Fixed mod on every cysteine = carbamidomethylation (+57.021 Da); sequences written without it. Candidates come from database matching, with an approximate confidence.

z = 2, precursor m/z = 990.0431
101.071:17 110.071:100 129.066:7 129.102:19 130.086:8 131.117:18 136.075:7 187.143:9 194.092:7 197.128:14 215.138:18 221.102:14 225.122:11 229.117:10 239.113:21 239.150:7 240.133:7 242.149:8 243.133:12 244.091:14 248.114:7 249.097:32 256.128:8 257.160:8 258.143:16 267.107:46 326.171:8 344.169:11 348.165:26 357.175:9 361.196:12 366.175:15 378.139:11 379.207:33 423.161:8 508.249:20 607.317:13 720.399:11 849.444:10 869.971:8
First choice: LQHEVIELTATIDQLQK
Chance of being right: 0.90
Not ruled out: none found
Modifications: none | Error: -0.9 ppm | Explained intensity: 53% | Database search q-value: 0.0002 | Protein's organism: Brugia malayi | Residues the ladder does not order: L1-Q2, L8-K17
Peak assignments: imm. Q at 101.071 | imm. H at 110.071 | y1-H2O at 129.102 | y1-NH3 at 130.086 | b2-NH3 at 225.122 | b2 at 242.149 | y2-H2O at 257.160 | y2-NH3 at 258.143 | internal HEV-H2O at 348.165 | internal IDQ at 357.175 | b3-H2O at 361.196 | internal HEV at 366.175 | b3 at 379.207 | b4 at 508.249 | b5 at 607.317 | b6 at 720.399 | b7 at 849.444

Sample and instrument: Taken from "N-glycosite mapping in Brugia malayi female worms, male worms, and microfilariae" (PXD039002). Taxon: Brugia malayi. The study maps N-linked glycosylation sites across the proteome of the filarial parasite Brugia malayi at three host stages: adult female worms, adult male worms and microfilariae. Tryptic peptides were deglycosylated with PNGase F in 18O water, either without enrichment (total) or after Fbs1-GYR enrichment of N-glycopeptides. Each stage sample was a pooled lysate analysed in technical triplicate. Sample details: material: whole worms; time: adult male; treatment: PNGase F deglycosylation in 18O water; extract: total tryptic peptides (no enrichment). Cleaved with trypsin. Measurements were performed with Q Exactive as the instrument.